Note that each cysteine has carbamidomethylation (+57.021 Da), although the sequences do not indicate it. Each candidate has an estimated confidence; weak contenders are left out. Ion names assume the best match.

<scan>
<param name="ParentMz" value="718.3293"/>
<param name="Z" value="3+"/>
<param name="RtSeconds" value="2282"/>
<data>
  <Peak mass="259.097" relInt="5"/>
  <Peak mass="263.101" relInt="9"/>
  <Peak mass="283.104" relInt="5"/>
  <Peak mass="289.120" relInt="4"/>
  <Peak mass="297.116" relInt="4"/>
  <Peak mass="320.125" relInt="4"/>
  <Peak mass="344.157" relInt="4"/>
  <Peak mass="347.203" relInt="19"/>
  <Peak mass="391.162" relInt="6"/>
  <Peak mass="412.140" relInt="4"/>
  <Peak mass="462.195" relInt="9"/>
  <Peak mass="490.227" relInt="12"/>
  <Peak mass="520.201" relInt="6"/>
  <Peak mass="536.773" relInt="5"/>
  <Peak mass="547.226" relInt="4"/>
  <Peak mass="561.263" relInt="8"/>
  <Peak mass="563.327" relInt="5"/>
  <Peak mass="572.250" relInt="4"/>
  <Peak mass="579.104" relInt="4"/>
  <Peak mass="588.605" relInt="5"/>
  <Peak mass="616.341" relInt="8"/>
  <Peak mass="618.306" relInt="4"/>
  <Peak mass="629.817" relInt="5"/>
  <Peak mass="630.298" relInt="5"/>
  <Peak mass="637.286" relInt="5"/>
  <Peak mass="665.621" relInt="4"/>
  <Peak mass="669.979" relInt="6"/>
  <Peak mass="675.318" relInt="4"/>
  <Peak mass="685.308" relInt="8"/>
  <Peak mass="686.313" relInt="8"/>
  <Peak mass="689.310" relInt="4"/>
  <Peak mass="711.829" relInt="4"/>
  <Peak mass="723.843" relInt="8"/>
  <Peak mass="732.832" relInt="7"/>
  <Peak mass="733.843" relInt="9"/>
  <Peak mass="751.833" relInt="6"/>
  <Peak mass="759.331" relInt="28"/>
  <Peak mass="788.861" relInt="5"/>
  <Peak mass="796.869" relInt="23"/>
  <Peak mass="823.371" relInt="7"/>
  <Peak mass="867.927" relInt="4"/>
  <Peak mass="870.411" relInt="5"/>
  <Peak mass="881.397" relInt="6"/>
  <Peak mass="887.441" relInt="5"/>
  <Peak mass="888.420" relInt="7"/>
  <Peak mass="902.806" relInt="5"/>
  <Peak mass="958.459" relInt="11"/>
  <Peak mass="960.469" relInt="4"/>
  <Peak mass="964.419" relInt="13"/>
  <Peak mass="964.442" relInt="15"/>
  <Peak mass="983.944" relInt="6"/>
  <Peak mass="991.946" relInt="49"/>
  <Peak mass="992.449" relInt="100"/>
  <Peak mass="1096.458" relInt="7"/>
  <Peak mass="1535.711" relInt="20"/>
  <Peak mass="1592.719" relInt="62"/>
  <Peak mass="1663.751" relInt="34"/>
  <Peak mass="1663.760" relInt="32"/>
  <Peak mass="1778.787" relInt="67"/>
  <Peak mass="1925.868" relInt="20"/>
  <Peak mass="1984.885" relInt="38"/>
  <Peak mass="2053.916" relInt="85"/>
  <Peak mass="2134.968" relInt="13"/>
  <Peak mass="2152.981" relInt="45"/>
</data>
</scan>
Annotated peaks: 759.331 y6; 887.441 y7; 958.459 y8; 675.318 y11(2+); 732.832 y12(2+); 1535.711 y13; 1592.719 y14; 796.869 y14(2+); 1663.760 y15; 1778.787 y16; 1925.868 y17; 991.946 y18(2+); 2053.916 y19; 685.308 y19(3+); 490.227 b5; 561.263 b6; 888.420 b17(2+); 259.097 y2-H2O; 870.411 y7-NH3; 723.843 y12-H2O(2+); 823.371 y15-H2O(2+); 881.397 y16-NH3(2+); 689.310 b14-NH3(2+); 2152.981 precursor; 263.101 internal FD; 320.125 internal GFD; 391.162 internal AGFD; 992.449 y18(2+)+i
Top candidate: VAGFDAGADDYLAKPFHTEE
Match probability: 0.99
Mods: none
Precursor mass error: -4.1 ppm
Cleavages seen: 13 of 19
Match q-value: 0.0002
Protein: Two-component response regulator (CCNA_02854, A0A0H3CBM5)
Residues: 88-107
Protein's organism: Caulobacter vibrioides
Observed mass: 2151.966 Da

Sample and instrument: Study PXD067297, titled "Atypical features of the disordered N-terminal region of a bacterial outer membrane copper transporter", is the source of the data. Material from Caulobacter vibrioides NA1000 was analysed. Sample details: strain: NA1000; medium: PYE. Protein cleavage by trypsin. Spectra were acquired on timsTOF Pro.